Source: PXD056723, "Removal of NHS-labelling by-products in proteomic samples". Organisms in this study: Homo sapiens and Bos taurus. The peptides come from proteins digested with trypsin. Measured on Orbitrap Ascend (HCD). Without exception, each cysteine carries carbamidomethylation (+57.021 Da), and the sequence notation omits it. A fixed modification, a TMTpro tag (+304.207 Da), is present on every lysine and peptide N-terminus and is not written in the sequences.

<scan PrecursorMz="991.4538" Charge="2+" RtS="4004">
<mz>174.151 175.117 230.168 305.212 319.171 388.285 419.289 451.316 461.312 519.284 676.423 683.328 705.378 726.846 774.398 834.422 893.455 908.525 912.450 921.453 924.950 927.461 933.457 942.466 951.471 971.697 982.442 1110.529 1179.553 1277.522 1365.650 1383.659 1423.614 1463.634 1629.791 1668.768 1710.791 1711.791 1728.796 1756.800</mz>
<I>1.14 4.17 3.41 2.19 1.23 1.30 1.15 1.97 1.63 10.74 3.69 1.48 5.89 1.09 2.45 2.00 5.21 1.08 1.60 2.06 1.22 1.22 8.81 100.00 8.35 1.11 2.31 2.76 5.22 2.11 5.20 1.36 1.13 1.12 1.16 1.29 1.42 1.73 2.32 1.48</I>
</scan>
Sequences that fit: {"REDS[+79.9663]FESLDSLGSR": "99%"}
Mods: phosphorylation on S4
Formula: C73[13C]7H130N21[15N]2O33P
Calculated mass: 1980.9115 Da
Cleavages seen: 7 of 13
Observed mass: 1980.893 Da
Order taken from the database: E2-D3, F5-E6, S7-D9, S10-L11, G12-S13
Peaks accounted for: y1 = 175.117; intact tag = 305.212; y3 = 319.171; b1 = 461.312; y5 = 519.284; b9-H3PO4++ = 683.328; b3 = 705.378; b10-H3PO4++ = 726.846; b4-H3PO4 = 774.398; y8 = 834.422; p-H3PO4++ = 942.466; p-H2O++ = 982.442; y10 = 1110.529; y11-H3PO4 = 1179.553; y11 = 1277.522; b9-H3PO4 = 1365.650; y13-H3PO4 = 1423.614; b9 = 1463.634